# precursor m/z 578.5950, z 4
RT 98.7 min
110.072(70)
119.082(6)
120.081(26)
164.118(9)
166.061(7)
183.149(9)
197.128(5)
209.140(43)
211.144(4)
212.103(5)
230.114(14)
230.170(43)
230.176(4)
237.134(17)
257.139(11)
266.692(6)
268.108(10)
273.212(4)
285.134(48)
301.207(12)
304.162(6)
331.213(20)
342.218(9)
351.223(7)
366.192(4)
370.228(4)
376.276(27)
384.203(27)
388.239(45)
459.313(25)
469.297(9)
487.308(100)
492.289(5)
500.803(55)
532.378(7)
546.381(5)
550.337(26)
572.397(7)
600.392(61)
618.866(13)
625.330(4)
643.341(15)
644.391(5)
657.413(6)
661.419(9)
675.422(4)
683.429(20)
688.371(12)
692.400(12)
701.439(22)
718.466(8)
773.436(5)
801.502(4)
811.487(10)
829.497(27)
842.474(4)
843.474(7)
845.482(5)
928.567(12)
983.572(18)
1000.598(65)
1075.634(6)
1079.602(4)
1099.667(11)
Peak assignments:
ion	m/z
imm(H)	110.072
imm(F)	120.081
PL-CO internal	183.149
VP internal	197.128
HV-CO internal	209.140
PL internal	211.144
TQ-H2O internal	212.103
TQ internal	230.114
tag ion	230.170
HV internal	237.134
FH-CO internal	257.139
y(2) 2+	266.692
a(1)	273.212
FH internal	285.134
b(1)	301.207
y(3) 2+	331.213
b(2)-H2O	370.228
y(1)	376.276
VFH internal	384.203
b(2)	388.239
a(3)	459.313
b(3)-H2O	469.297
b(3)	487.308
y(6)-NH3 2+	492.289
y(6) 2+	500.803
y(2)	532.378
y(7) 2+	550.337
a(4)	572.397
b(4)	600.392
y(8) 2+	618.866
PLEER internal	625.330
y(3)-NH3	644.391
y(3)	661.419
b(5)-H2O	683.429
y(9) 2+	692.400
b(5)	701.439
y(4)-NH3	773.436
a(6)	801.502
b(6)-H2O	811.487
b(6)	829.497
b(7)	928.567
y(6)-NH3	983.572
y(6)	1000.598
b(8)	1075.634
y(7)	1099.667
Candidate sequences: {"[TMT6plex]-ASVITQVFHVPLEERK[TMT6plex]": 0.99}
Elemental formula: C100[13C]8H177N25[15N]2O28
Intensity explained: 88%
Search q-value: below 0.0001
Protein's organism: Homo sapiens
Order not fixed by the main ion series: P11-E13

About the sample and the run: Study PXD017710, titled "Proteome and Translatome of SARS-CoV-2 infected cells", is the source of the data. Organism(s): Homo sapiens. The sample: run type: fraction series; material: cells; fraction: 7. Digestion enzyme: trypsin. The mass spectrometer used was Q Exactive HF, with HCD as the fragmentation method.